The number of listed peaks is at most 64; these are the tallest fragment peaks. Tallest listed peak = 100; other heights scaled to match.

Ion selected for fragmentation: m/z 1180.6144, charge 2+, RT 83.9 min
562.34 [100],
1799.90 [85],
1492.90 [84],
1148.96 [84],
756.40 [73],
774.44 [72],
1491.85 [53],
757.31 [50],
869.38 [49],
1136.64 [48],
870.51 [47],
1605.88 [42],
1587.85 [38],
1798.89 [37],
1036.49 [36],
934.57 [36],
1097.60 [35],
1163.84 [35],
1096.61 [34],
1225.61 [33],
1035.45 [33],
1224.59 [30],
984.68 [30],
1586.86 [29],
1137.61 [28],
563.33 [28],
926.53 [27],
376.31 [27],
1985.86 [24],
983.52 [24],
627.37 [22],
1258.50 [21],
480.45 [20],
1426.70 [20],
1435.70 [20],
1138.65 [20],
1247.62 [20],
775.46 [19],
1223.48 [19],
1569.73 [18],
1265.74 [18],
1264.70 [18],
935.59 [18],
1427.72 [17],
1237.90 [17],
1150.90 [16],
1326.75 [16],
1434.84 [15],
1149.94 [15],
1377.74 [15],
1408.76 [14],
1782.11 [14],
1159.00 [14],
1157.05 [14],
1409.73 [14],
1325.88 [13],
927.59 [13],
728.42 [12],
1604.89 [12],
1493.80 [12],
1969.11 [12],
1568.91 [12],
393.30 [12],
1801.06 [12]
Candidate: [TMT6plex]-YSFEIGGLQTTC[Carbamidomethyl]PDSVK[TMT6plex]
Est. probability: 99%
Could also be: n/a
Modifications: a TMT 6/10/11-plex tag on the N-terminus, carbamidomethylation on C12 and a TMT 6/10/11-plex tag on K17; Elemental formula: C99[13C]8H168N22[15N]2O33S; Matched intensity: 55%; Bonds covered: 14 of 16; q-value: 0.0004; Measured neutral mass: 2359.214 Da; Stretches of unproven order: P13-D14, S15-V16
Explained peaks:
562.34 y3
756.40 b4
774.44 y5
1491.85 y12
869.38 b5
1136.64 y8
1798.89 b14
934.57 y6
1096.61 b8
1035.45 y7
1224.59 b9
984.68 y16++
1586.86 b12
1137.61 y8 isotope
563.33 y3 isotope
926.53 b6
376.31 y1
983.52 b7
627.37 b3
480.45 b2
1426.70 b11
1247.62 y9-NH3
775.46 y5 isotope
1569.73 b12-NH3
1264.70 y9
935.59 y6 isotope
1427.72 b11 isotope
1434.84 y11
1377.74 y10
1408.76 b11-H2O
1325.88 b10
927.59 b6 isotope
728.42 a4
1604.89 y13
1568.91 b12-H2O
393.30 b1

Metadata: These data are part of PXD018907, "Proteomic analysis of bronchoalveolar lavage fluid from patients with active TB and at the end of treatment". Sample: Homo sapiens. Recorded for this sample: material: bronchoalveolar lavage fluid supernatant; mixed groups: active TB pretreatment and end of treatment in one TMT set; extract: albumin and IgG depleted, C18 StageTip fractionated peptides; fraction: fraction 6. Enzyme used for proteolysis: trypsin. Spectra from Orbitrap Fusion Lumos, fragmentation method CID. MS2 resolution: low (0.5 m/z tolerance).